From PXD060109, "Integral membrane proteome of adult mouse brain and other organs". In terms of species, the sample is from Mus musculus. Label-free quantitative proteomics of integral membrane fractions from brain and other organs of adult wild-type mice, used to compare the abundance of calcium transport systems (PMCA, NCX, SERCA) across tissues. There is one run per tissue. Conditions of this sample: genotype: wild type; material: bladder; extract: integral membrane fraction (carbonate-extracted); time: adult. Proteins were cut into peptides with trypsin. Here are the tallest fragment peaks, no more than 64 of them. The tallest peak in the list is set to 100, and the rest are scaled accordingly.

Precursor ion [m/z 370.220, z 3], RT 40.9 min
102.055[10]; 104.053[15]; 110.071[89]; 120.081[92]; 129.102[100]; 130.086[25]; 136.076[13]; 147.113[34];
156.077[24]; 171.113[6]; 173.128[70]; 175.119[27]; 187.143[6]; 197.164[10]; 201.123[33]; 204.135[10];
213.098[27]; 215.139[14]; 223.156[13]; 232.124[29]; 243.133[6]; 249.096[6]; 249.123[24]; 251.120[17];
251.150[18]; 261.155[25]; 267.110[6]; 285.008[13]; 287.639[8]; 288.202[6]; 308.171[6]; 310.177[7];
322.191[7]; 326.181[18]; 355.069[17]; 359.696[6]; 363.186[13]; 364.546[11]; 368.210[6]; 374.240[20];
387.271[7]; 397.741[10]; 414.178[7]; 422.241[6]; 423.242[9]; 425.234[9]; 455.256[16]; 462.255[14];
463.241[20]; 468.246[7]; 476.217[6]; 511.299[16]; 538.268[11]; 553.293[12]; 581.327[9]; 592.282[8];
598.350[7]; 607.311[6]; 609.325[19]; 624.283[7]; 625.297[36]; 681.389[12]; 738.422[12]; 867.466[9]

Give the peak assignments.
147.113	y1
204.135	y2
261.155	y3
374.240	y4
511.299	y5
738.422	y7
867.466	y8
598.350	b5
368.210	b6^2
129.102	y1-18
130.086	y1-17
425.234	y8-18^2
468.246	b4-17
581.327	b5-17
359.696	b6-17^2
364.546	parent-17^3
308.171	int HIG
102.055	immonium E
110.071	immonium H

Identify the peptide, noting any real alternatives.
KIENIHIGGK
Match confidence: 99%

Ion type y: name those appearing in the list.
y1, y2, y3, y4, y5, y7 and y8.

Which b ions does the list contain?
b5 and b6.